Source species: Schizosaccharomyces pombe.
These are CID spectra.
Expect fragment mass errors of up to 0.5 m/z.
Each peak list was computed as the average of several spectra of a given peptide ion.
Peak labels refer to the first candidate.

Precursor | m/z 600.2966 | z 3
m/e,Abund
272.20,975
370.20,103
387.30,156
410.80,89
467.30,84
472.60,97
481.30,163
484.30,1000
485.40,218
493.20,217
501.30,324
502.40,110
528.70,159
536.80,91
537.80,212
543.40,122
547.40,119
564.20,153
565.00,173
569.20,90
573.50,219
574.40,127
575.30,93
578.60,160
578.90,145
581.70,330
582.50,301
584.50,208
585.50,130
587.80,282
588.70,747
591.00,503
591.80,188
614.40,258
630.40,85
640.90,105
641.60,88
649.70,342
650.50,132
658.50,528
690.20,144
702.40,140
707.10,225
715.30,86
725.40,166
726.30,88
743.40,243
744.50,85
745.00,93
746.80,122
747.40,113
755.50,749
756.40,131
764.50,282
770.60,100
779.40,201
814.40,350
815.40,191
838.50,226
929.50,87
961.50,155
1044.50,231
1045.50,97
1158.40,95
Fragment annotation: 484.30 (b4) | 272.20 (y2) | 755.50 (b14-18^2) | 658.50 (y12^2) | 814.40 (y7) | 649.70 (b12^2) | 581.70 (y10^2) | 501.30 (y4) | 764.50 (b14^2) | 614.40 (y5) | 743.40 (y6) | 838.50 (b8) | 485.40 (b4 13C) | 493.20 (b9^2) | 537.80 (y9^2) | 584.50 (b11-18^2) | 779.40 (y14^2) | 815.40 (y7 13C) | 725.40 (b7) | 481.30 (y8^2) | 387.30 (y3) | 961.50 (y8) | 502.40 (y4 13C) | 640.90 (b12-18^2) | 370.20 (b3 or y3-17) | 410.80 (b8-18^2) | 726.30 (b7 13C) | 715.30 (y13^2) | 744.50 (y6 13C) | 467.30 (b4-17)
Candidate peptides:
1. IQQNPGSIM(+15.99)AELNDPR [very strong]
Chemical formula: C74H123N23O27S
Intensity explained: 59%
Bond coverage: 12 of 15
Protein: Heat shock protein sti1 homolog (sti1, Q9USI5)
Location: 168-183
Protein's organism: Schizosaccharomyces pombe
Order taken from the database: I1-Q2, P5-G6, P15-R16